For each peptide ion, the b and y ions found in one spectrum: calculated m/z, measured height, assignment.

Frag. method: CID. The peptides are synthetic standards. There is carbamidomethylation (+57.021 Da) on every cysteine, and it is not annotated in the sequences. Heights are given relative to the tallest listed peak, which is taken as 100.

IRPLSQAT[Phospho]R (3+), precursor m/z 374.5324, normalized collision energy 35
[175.1190]=10 [y1],
[214.0887]=6 [y3^2+],
[240.6683]=8 [b4^2+],
[270.1924]=30 [b2],
[278.1180]=25 [y4^2+],
[284.1843]=82 [b5^2+],
[321.6340]=25 [y5^2+],
[348.2136]=61 [b6^2+],
[356.1330]=40 [y2],
[367.2452]=4 [b3],
[378.1760]=2 [y6^2+],
[383.7321]=13 [b7^2+],
[427.1701]=100 [y3],
[474.2391]=2 [b8^2+],
[480.3293]=48 [b4],
[504.7530]=11 [y8^2+],
[555.2286]=16 [y4],
[567.3613]=23 [b5],
[642.2607]=5 [y5],
[695.4199]=3 [b6]

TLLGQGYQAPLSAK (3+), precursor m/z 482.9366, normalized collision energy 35
[215.1390]=19 [b2],
[258.1630]=28 [y5^2+],
[293.6816]=10 [y6^2+],
[328.2231]=7 [b3],
[357.7109]=9 [y7^2+],
[385.2445]=1 [b4],
[418.2660]=4 [y4],
[439.2425]=3 [y8^2+],
[467.7533]=15 [y9^2+],
[513.3031]=7 [b5],
[515.3188]=79 [y5],
[531.7825]=2 [y10^2+],
[560.2933]=16 [y11^2+],
[570.3246]=10 [b6],
[586.3559]=37 [y6],
[616.8353]=100 [y12^2+],
[714.4145]=16 [y7],
[733.3879]=10 [b7],
[861.4465]=14 [b8],
[932.4836]=9 [b9],
[934.4993]=2 [y9]

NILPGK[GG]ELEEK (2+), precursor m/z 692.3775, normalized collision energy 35
[228.1343]=17 [b2],
[276.1554]=2 [y2],
[324.1660]=2 [y5^2+],
[341.2183]=18 [b3],
[518.2820]=2 [y4],
[522.2720]=28 [y8^2+],
[578.8140]=39 [y9^2+],
[635.3561]=4 [y10^2+],
[647.3246]=5 [y5],
[889.4625]=1 [y6],
[946.4840]=2 [y7],
[979.5571]=3 [b8],
[1043.5367]=100 [y8],
[1108.5997]=1 [b9],
[1156.6208]=8 [y9],
[1237.6423]=1 [b10]

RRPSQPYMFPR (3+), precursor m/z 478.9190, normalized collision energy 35
[157.1084]=6 [b2^2+],
[175.1190]=13 [y1],
[210.1237]=1 [y3^2+],
[249.1508]=10 [b4^2+],
[272.1717]=13 [y2],
[275.6440]=1 [y4^2+],
[313.2095]=32 [b2],
[357.1756]=4 [y5^2+],
[361.7065]=7 [b6^2+],
[405.7020]=46 [y6^2+],
[410.2623]=3 [b3],
[419.2401]=27 [y3],
[443.2381]=23 [b7^2+],
[469.7313]=44 [y7^2+],
[497.2943]=11 [b4],
[508.7584]=27 [b8^2+],
[550.2806]=59 [y4],
[561.7737]=6 [y9^2+],
[582.2925]=100 [b9^2+],
[625.3528]=6 [b5],
[630.8190]=30 [b10^2+],
[639.8242]=44 [y10^2+],
[713.3439]=23 [y5],
[810.3967]=68 [y6],
[938.4553]=1 [y7],
[1122.5400]=7 [y9]

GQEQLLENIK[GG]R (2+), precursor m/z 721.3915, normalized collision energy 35
[315.1299]=6 [b3],
[387.2169]=2 [y5^2+],
[417.2568]=60 [y2],
[443.1885]=45 [b4],
[443.7589]=6 [y6^2+],
[500.3009]=3 [y7^2+],
[530.3409]=100 [y3],
[556.2725]=35 [b5],
[564.3302]=7 [y8^2+],
[628.8515]=53 [y9^2+],
[634.3357]=7 [b10^2+],
[644.3839]=54 [y4],
[669.3566]=22 [b6],
[692.8808]=11 [y10^2+],
[773.4265]=58 [y5],
[798.3992]=15 [b7],
[886.5105]=65 [y6],
[912.4421]=5 [b8],
[999.5945]=25 [y7],
[1025.5262]=11 [b9],
[1127.6531]=9 [y8],
[1256.6957]=5 [y9],
[1267.6641]=12 [b10]

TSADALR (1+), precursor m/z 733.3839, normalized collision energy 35
[288.2030]=2 [y2],
[359.2401]=100 [y3],
[375.1510]=3 [b4],
[446.1881]=4 [b5],
[474.2671]=5 [y4],
[545.3042]=4 [y5],
[559.2722]=6 [b6],
[632.3362]=3 [y6]